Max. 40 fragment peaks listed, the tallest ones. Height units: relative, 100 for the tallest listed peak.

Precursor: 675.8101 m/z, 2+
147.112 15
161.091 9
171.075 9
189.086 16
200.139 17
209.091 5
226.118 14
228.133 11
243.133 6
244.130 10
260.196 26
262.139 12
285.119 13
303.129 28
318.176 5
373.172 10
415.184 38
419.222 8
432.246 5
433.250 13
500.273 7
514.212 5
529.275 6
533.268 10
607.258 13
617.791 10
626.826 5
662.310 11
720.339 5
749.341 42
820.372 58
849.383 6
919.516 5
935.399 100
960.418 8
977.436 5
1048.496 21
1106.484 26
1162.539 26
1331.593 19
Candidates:
#1 STNLDASENTGNK [99%]
Modified residues: none
Elemental formula: C52H87N17O25
Monoisotopic mass: 1349.6059 Da
Bond coverage: 10 of 12
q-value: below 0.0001
Protein match: Protein ELYS (AHCTF1, Q8WYP5)
Residues: 1908-1920
Protein's organism: Homo sapiens
Order not fixed by the main ion series: S1-T2, G11-N12
Annotated peaks:
y1 147.112
a2 161.091
b2-H2O 171.075
b2 189.086
NL-CO internal 200.139
NL internal 228.133
y2-NH3 244.130
b3-H2O 285.119
b3 303.129
y3 318.176
y4 419.222
b5-NH3 514.212
y5 533.268
y6 662.310
y7 749.341
y8 820.372
y9 935.399
y10 1048.496
y11 1162.539

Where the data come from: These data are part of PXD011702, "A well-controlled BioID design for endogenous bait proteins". Taxon: Homo sapiens. Sample details: strain: HCT116; material: cells; treatment: doxorubicin and biotin; dose: doxorubicin 1 µM; biotin 50 µM; time: 24 h; medium: McCoy's 5A with dialyzed FBS; extract: streptavidin enrichment of biotinylated proteins. The digestion used trypsin. MS/MS acquired on Q Exactive. Processing: isotope clusters collapsed and converted to charge 1; other peaks left as measured.